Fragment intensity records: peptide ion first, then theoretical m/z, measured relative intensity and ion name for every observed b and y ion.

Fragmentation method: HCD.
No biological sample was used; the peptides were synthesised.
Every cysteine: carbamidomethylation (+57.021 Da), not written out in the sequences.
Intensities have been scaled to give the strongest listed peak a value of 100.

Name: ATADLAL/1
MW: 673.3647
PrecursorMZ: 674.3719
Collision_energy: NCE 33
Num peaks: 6
173.092 44 b2+
203.139 14 y2+
244.129 5 b3+
359.156 100 b4+
472.240 39 b5+
543.277 13 b6+

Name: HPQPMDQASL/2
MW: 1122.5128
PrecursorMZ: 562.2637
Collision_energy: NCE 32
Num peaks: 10
110.071 26 Imm-H
132.102 100 y1+
219.134 94 y2+
235.119 40 b2+
353.652 40 b6++
363.178 31 b3+
591.271 38 b5+
706.298 63 b6+
834.356 77 b7+
905.393 42 b8+

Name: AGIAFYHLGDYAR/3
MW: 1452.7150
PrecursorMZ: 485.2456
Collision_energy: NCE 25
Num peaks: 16
129.066 4 b2+
175.119 1 y1+
242.150 12 b3+
313.187 3 b4+
409.219 5 y3+
416.209 17 y7++
497.741 16 y8++
524.246 1 y4+
571.275 33 y9++
581.268 15 y5+
606.793 100 y10++
663.336 12 y11++
691.846 25 y12++
694.352 11 y6+
831.411 5 y7+
994.474 2 y8+

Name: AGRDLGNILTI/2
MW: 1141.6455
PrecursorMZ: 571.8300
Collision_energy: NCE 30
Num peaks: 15
129.066 8 b2+
132.102 9 y1+
233.150 90 y2+
342.675 12 b7++
346.234 5 y3+
399.217 28 b8++
400.194 2 b4+
455.759 6 b9++
506.283 34 b10++
513.278 4 b5+
570.299 2 b6+
684.342 58 b7+
797.426 100 b8+
910.510 80 b9+
1011.558 6 b10+

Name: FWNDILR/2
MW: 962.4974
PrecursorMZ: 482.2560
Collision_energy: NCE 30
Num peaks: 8
175.119 7 y1+
288.203 4 y2+
334.155 13 b2+
401.287 13 y3+
408.722 2 y6++
516.314 13 y4+
630.357 100 y5+
816.436 29 y6+

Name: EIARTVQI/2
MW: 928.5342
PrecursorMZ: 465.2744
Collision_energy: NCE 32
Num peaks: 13
132.102 62 y1+
243.134 49 b2+
260.160 10 y2+
314.171 72 b3+
335.698 6 b6++
399.727 4 b7++
470.272 6 b4+
571.320 13 b5+
616.378 9 y5+
670.388 100 b6+
687.415 92 y6+
798.447 49 b7+
800.499 6 y7+

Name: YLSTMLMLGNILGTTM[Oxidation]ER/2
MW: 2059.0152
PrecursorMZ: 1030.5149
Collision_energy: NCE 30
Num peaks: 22
175.119 12 y1+
277.155 24 b2+
304.162 8 y2+
364.187 8 b3+
451.197 5 y3+
465.234 2 b4+
552.245 18 y4+
596.275 13 b5+
653.292 11 y5+
709.359 11 b6+
710.314 70 y6+
823.398 55 y7+
840.399 8 b7+
936.482 17 y8+
953.483 3 b8+
1050.525 25 y9+
1107.546 100 y10+
1220.630 51 y11+
1237.632 4 b11+
1351.671 39 y12+
1464.755 19 y13+
1595.795 5 y14+

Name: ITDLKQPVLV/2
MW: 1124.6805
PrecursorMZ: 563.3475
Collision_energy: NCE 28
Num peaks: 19
118.086 17 y1+
215.139 42 b2+
231.170 71 y2+
330.166 18 b3+
350.205 3 b6++
398.732 30 b7++
427.292 13 y4+
443.250 9 b4+
448.266 24 b8++
504.808 7 b9++
555.350 8 y5+
571.345 9 b5+
683.445 12 y6+
699.404 51 b6+
796.529 10 y7+
895.525 100 b8+
911.556 47 y8+
1008.609 21 b9+
1012.604 27 y9+

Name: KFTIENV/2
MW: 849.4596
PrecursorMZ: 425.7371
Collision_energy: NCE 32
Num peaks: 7
118.086 100 y1+
232.129 27 y2+
276.171 48 b2+
377.218 53 b3+
490.302 86 b4+
619.345 57 b5+
733.388 32 b6+

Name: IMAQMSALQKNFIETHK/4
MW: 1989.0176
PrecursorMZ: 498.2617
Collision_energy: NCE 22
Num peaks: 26
245.132 21 b2+
316.169 2 b3+
385.219 3 y3+
419.903 2 y10+++
443.582 3 y11+++
444.228 8 b4+
472.593 4 y12+++
508.780 4 y8++
514.262 22 y4+
516.273 6 y13+++
558.959 12 y14+++
572.809 9 y9++
575.268 5 b5+
582.638 100 y15+++
608.812 9 b11++
626.318 54 y16+++
629.351 21 y10++
662.300 1 b6+
664.870 22 y11++
682.347 9 b12++
708.386 28 y12++
733.337 5 b7+
773.906 39 y13++
774.414 34 y6+
837.935 5 y14++
873.454 3 y15++

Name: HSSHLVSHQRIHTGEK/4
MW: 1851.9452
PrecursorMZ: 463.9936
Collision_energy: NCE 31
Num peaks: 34
147.113 29 y1+
225.098 54 b2+
276.155 2 y2+
281.640 43 b5++
312.130 9 b3+
331.174 9 b6++
333.177 7 y3+
369.200 6 y9+++
374.690 2 b7++
390.536 2 b10+++
398.211 7 y10+++
431.234 6 y11+++
434.225 14 y4+
449.189 82 b4+
468.928 15 y12+++
473.917 7 b12+++
484.767 8 y8++
514.615 14 y13+++
526.606 8 b14+++
543.625 8 y14+++
553.297 23 y9++
562.273 22 b5+
569.620 36 b15+++
571.283 7 y5+
572.636 26 y15+++
585.300 2 b10++
596.813 100 y10++
641.842 5 b11++
646.347 83 y11++
661.342 5 b6+
684.367 2 y6+
702.889 24 y12++
858.450 2 y15++
968.527 5 y8+

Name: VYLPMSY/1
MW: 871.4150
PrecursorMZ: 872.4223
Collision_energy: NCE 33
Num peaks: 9
182.081 8 y1+
263.139 56 b2+
269.113 35 y2+
376.223 7 b3+
400.154 16 y3+
473.276 3 b4+
497.206 100 y4+
610.291 15 y5+
691.348 2 b6+